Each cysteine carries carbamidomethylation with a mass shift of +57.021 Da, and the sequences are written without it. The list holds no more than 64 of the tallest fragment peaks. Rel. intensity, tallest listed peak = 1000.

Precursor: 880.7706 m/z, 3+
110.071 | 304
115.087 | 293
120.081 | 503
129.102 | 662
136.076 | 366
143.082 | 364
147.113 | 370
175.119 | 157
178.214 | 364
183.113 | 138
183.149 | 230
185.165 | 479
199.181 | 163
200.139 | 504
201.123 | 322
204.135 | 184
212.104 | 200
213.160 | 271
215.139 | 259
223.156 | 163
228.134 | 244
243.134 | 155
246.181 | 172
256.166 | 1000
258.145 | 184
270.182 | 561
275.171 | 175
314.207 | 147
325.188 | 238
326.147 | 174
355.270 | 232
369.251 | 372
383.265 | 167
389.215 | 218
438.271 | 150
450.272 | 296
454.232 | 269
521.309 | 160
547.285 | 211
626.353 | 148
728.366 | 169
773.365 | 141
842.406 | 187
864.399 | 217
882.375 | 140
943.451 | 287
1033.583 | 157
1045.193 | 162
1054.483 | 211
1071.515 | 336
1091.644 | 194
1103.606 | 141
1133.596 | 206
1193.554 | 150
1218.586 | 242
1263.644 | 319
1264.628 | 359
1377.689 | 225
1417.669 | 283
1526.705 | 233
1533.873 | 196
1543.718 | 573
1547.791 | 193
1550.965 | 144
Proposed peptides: no confident match

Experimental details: The sample analysed here came from Borreliella burgdorferi. Sample conditions: run type: fraction series; strain: B31-5A4; extract: total proteome, high pH reversed-phase fractionation; fraction: fraction 3.